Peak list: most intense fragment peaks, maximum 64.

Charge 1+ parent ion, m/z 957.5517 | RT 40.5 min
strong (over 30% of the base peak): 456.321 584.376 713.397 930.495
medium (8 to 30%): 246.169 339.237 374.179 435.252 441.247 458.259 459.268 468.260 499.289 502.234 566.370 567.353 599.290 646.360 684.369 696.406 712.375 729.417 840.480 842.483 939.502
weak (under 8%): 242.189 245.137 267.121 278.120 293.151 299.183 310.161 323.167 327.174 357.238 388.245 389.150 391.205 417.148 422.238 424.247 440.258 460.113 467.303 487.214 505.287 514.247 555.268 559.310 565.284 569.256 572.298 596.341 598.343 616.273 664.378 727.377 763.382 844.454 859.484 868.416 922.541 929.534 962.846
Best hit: LMEQPIKV (prob. 0.99)
Elemental formula: C43H76N10O12S | Precursor mass error: +8.3 ppm | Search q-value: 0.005 | Protein's organism: Homo sapiens | Stretches of unproven order: none
Assignments: 242.189 [internal IK] | 245.137 [b2] | 339.237 [internal PIK] | 374.179 [b3] | 389.150 [internal MEQ] | 456.321 [y4] | 467.303 [internal QPIK] | 502.234 [b4] | 567.353 [y5-NH3] | 584.376 [y5] | 599.290 [b5] | 696.406 [y6-NH3] | 712.375 [b6] | 713.397 [y6] | 840.480 [b7] | 844.454 [y7] | 939.502 [parent-H2O]
Probably mixed in: VQGITPQTI, charge 1, m/z 956.55; its peaks: 458.259 [y4] | 499.289 [b5] | 559.310 [y5] | 596.341 [b6] | 729.417 [y7]

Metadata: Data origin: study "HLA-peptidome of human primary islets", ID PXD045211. Species sampled: Homo sapiens. A protease was not used on the sample before the peptides were measured. What were the spectra measured on? timsTOF SCP.